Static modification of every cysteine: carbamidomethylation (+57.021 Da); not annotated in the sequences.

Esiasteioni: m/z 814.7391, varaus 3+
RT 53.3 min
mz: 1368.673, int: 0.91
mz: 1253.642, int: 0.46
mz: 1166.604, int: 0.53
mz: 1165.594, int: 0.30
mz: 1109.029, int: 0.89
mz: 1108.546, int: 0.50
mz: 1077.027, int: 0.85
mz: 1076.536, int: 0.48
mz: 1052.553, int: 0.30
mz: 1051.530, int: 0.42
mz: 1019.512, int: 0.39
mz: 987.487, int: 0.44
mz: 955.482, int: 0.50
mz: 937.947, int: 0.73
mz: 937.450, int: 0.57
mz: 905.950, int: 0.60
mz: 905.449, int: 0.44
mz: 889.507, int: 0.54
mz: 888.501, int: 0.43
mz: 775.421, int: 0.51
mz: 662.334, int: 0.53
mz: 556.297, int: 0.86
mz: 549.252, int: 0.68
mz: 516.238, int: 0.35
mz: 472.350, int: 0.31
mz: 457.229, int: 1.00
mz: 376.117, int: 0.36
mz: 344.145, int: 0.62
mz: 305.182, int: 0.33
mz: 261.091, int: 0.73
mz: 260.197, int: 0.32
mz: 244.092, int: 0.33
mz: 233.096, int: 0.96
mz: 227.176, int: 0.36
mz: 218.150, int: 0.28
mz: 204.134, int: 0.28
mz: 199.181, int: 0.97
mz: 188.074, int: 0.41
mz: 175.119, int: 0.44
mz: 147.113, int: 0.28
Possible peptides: no peptide assigned

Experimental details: Sample details: organism: Metallosphaera javensis; material: whole cells; treatment: none (host monoculture). Enzymatic digestion was performed using trypsin. Peptides were fragmented with HCD and the spectra were recorded on Orbitrap Exploris 480.